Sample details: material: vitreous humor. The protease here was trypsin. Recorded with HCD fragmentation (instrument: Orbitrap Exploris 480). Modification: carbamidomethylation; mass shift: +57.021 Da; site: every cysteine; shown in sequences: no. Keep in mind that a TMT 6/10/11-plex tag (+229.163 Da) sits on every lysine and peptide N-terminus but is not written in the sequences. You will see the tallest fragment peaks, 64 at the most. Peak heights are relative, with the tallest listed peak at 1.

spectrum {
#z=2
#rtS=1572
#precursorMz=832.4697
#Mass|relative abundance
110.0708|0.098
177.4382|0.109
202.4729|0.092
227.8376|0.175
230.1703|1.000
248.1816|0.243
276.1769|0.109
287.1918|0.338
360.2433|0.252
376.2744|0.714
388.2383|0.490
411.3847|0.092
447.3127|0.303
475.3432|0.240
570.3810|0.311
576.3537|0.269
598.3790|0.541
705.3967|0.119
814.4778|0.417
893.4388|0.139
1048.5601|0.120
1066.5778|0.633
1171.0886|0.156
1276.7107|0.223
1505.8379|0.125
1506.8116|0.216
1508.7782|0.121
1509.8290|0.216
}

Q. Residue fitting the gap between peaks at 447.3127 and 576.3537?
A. A residue mass of 129.0426, that of glutamate (E), matches the observed gap of 129.0410.

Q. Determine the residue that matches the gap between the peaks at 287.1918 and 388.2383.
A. Observed difference: 101.0465. Matching residue: threonine (T). Residue mass: 101.0477.

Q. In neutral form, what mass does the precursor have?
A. It comes to 1662.925 Da, via (m/z − 1.00728) × 2.

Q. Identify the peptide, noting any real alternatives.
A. GTPLPTYEEAK, 99%

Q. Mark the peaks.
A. 376.2744 is y1, 447.3127 is y2, 576.3537 is y3, 705.3967 is y4, 1066.5778 is y7, 1276.7107 is y9, 287.1918 is b1, 388.2383 is b2, 598.3790 is b4, 1048.5601 is y7-H2O, 360.2433 is a2, 570.3810 is a4, 230.1703 is tag ion

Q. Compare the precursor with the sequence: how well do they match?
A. Calculation gives m/z 832.4690, hence an error of +0.8 ppm.

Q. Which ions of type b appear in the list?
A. b1, b2 and b4.